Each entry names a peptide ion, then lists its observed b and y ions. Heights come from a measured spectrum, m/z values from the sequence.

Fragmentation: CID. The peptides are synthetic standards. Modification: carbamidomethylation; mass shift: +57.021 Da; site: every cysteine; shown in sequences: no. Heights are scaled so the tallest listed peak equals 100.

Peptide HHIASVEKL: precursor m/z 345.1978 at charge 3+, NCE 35
130.602,1.0 [y2++]
132.102,7.0 [y1]
195.123,16.0 [y3++]
230.127,100.0 [b4++]
244.658,9.0 [y4++]
260.197,6.0 [y2]
273.643,21.0 [b5++]
275.125,42.0 [b2]
288.174,29.0 [y5++]
323.177,11.0 [b6++]
380.234,5.0 [y7++]
388.209,57.0 [b3]
389.239,39.0 [y3]
451.746,18.0 [b8++]
459.246,18.0 [b4]
488.308,20.0 [y4]
546.278,7.0 [b5]
575.340,93.0 [y5]
645.347,2.0 [b6]
646.377,6.0 [y6]
774.389,2.0 [b7]

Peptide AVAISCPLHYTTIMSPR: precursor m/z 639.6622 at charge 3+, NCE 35
242.150,4.0 [b3]
355.234,4.0 [b4]
359.204,5.0 [y3]
442.266,2.0 [b5]
490.244,10.0 [y4]
553.277,2.0 [y9++]
602.297,2.0 [b6]
603.328,6.0 [y5]
607.305,7.0 [b11++]
657.829,2.0 [b12++]
658.345,7.0 [y11++]
704.376,6.0 [y6]
714.371,7.0 [b13++]
738.360,16.0 [y12++]
779.891,6.0 [b14++]
781.876,67.0 [y13++]
812.433,1.0 [b8]
823.407,2.0 [b15++]
838.418,28.0 [y14++]
873.937,100.0 [y15++]

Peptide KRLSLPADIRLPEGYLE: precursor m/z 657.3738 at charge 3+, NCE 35
261.145,7.0 [y2]
441.264,3.0 [b8++]
575.856,3.0 [b10++]
632.398,10.0 [b11++]
707.325,4.0 [y6]
745.446,8.0 [b13++]
773.957,11.0 [b14++]
820.409,2.0 [y7]
855.489,100.0 [b15++]
881.520,4.0 [b8]
912.031,65.0 [b16++]

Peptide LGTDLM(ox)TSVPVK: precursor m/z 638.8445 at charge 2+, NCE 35
246.181,1.0 [y2]
343.234,38.0 [y3]
387.187,3.0 [b4]
442.302,7.0 [y4]
500.271,3.0 [b5]
529.334,4.0 [y5]
553.792,7.0 [y10++]
582.302,2.0 [y11++]
630.382,100.0 [y6]
748.355,1.0 [b7]
777.417,11.0 [y7]
835.387,2.0 [b8]
890.502,6.0 [y8]
934.455,14.0 [b9]
1005.529,5.0 [y9]
1130.576,4.0 [b11]
1163.598,1.0 [y11]

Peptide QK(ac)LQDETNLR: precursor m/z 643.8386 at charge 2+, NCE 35
288.203,17.0 [y2]
299.171,14.0 [b2]
402.246,25.0 [y3]
412.255,20.0 [b3]
438.215,4.0 [y7++]
494.757,18.0 [y8++]
503.294,50.0 [y4]
540.314,5.0 [b4]
579.809,3.0 [y9++]
632.336,46.0 [y5]
655.341,7.0 [b5]
747.363,100.0 [y6]
784.384,4.0 [b6]
875.422,87.0 [y7]
885.431,3.0 [b7]
988.506,86.0 [y8]
999.474,2.0 [b8]
1112.558,3.0 [b9]

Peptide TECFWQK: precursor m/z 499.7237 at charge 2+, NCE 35
147.113,2.0 [y1]
231.098,27.0 [b2]
275.171,3.0 [y2]
384.679,9.0 [y5++]
391.128,5.0 [b3]
449.200,3.0 [y6++]
461.251,8.0 [y3]
538.197,3.0 [b4]
608.319,15.0 [y4]
724.276,3.0 [b5]
768.350,100.0 [y5]
852.334,9.0 [b6]
897.392,2.0 [y6]

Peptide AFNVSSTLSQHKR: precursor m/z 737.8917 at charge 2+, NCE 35
219.113,3.0 [b2]
303.214,8.0 [y2]
333.156,21.0 [b3]
432.224,7.0 [b4]
435.251,2.0 [y7++]
440.273,23.0 [y3]
478.767,7.0 [y8++]
519.256,7.0 [b5]
522.283,12.0 [y9++]
568.331,14.0 [y4]
571.817,11.0 [y10++]
586.788,2.0 [b11++]
606.288,6.0 [b6]
628.839,41.0 [y11++]
650.836,4.0 [b12++]
655.363,57.0 [y5]
702.373,20.0 [y12++]
707.336,23.0 [b7]
768.448,28.0 [y6]
820.420,4.0 [b8]
869.495,29.0 [y7]
907.452,4.0 [b9]
956.527,44.0 [y8]
1035.510,2.0 [b10]
1043.559,100.0 [y9]
1142.628,10.0 [y10]
1172.569,9.0 [b11]
1256.671,5.0 [y11]
1300.664,23.0 [b12]

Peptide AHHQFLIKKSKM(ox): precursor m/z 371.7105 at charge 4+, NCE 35
166.053,9.1 [y1]
173.585,9.1 [b3++]
209.103,20.0 [b2]
237.614,9.1 [b4++]
255.141,23.6 [y4++]
288.518,7.3 [y7+++]
294.148,14.6 [y2]
311.148,18.2 [b5++]
319.189,9.1 [y5++]
325.856,5.5 [b8+++]
337.540,10.9 [y8+++]
346.162,34.5 [b3]
375.731,3.6 [y6++]
380.227,5.5 [y9+++]
381.180,21.8 [y3]
424.232,16.4 [b7++]
425.913,50.9 [y10+++]
432.273,30.9 [y7++]
440.263,25.5 [b11+++]
471.599,100.0 [y11+++]
474.221,10.9 [b4]
488.280,5.5 [b8++]
505.807,21.8 [y8++]
509.275,21.8 [y4]
569.836,14.6 [y9++]
621.289,5.5 [b5]
637.370,3.6 [y5]
638.366,5.5 [y10++]
734.373,5.5 [b6]
847.457,7.3 [b7]

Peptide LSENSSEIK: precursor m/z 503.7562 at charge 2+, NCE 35
147.113,3.0 [y1]
201.123,30.0 [b2]
260.197,21.0 [y2]
330.166,3.0 [b3]
389.239,8.0 [y3]
403.698,7.0 [y7++]
444.209,7.0 [b4]
447.214,12.0 [y8++]
476.271,23.0 [y4]
531.241,4.0 [b5]
563.304,23.0 [y5]
618.273,2.0 [b6]
677.346,44.0 [y6]
747.316,7.0 [b7]
806.389,100.0 [y7]
860.400,7.0 [b8]
893.421,51.0 [y8]

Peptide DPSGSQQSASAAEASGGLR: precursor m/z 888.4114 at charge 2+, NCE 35
300.119,4.0 [b3]
345.224,3.0 [y3]
357.140,2.0 [b4]
402.246,19.0 [y4]
416.220,2.0 [y9++]
444.173,8.0 [b5]
489.278,41.0 [y5]
560.315,62.0 [y6]
572.231,23.0 [b6]
602.799,1.0 [y13++]
666.829,2.0 [y14++]
689.358,57.0 [y7]
700.290,48.0 [b7]
710.345,2.0 [y15++]
738.856,10.0 [y16++]
760.395,72.0 [y8]
782.372,21.0 [y17++]
787.322,27.0 [b8]
830.898,13.0 [y18++]
831.432,77.0 [y9]
858.359,51.0 [b9]
918.464,98.0 [y10]
945.391,21.0 [b10]
989.501,58.0 [y11]
1016.428,27.0 [b11]
1076.533,100.0 [y12]
1087.465,28.0 [b12]
1204.592,55.0 [y13]
1216.508,28.0 [b13]
1287.545,20.0 [b14]
1332.650,17.0 [y14]
1374.577,12.0 [b15]
1419.682,10.0 [y15]
1431.598,3.0 [b16]
1476.704,12.0 [y16]
1563.736,5.0 [y17]
1601.704,10.0 [b18]

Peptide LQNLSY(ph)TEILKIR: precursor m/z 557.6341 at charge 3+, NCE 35
242.150,11.0 [b2]
265.195,1.0 [y4++]
288.203,2.0 [y2]
321.737,1.0 [y5++]
356.193,4.0 [b3]
416.298,3.0 [y3]
436.782,1.0 [y7++]
469.277,3.0 [b4]
529.382,4.0 [y4]
601.813,17.0 [y9++]
642.466,1.0 [y5]
658.355,19.0 [y10++]
715.376,100.0 [y11++]
771.509,2.0 [y6]

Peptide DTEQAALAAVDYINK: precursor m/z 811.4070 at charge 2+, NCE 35
261.156,8.0 [y2]
374.240,9.0 [y3]
411.721,2.0 [y7++]
474.183,4.0 [b4]
537.303,31.0 [y4]
539.301,2.0 [y10++]
545.220,15.0 [b5]
616.257,26.0 [b6]
638.848,3.0 [y12++]
652.330,73.0 [y5]
703.370,6.0 [y13++]
729.341,56.0 [b7]
751.398,60.0 [y6]
753.894,4.0 [y14++]
800.378,27.0 [b8]
822.436,92.0 [y7]
871.416,54.0 [b9]
893.473,100.0 [y8]
970.484,59.0 [b10]
1006.557,53.0 [y9]
1077.594,51.0 [y10]
1085.511,15.0 [b11]
1148.631,16.0 [y11]
1248.574,14.0 [b12]
1276.690,5.0 [y12]
1361.658,22.0 [b13]
1475.701,9.0 [b14]